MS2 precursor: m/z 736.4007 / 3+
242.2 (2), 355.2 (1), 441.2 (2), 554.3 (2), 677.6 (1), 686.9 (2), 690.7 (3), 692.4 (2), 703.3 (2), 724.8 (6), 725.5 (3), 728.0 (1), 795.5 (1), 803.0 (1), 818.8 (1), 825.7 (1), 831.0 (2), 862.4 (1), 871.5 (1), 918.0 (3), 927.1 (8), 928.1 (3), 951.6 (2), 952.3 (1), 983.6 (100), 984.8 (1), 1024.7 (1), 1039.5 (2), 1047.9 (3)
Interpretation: LQLETEIE[Methyl]ALKEELLFM[Oxidation]K [outside chance]; else LQLETEIEALKE[Methyl]ELLFM[Oxidation]K [outside chance]; else LQLETEIEALKEE[Methyl]LLFM[Oxidation]K [outside chance]; else LQLETE[Methyl]IEALKEELLFM[Oxidation]K [outside chance]
The doubt is over which residue is modified.
Neutral mass: 2206.180 Da
What each peak is (first sequence):
b2	242.2
y3	441.2
y4	554.3
y11++	690.7
y15-H2O++	918.0
y15++	927.1
y16++	983.6
y17++	1047.9

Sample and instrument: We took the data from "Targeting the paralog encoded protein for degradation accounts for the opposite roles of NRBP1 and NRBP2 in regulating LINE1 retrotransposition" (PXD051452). Sample: Homo sapiens. Conditions of this sample: strain: MCF-7; material: cells; extract: immunoprecipitate, in-gel trypsin digest. Proteins were digested with trypsin. Low-resolution MS/MS; allow 0.5 m/z on fragment masses.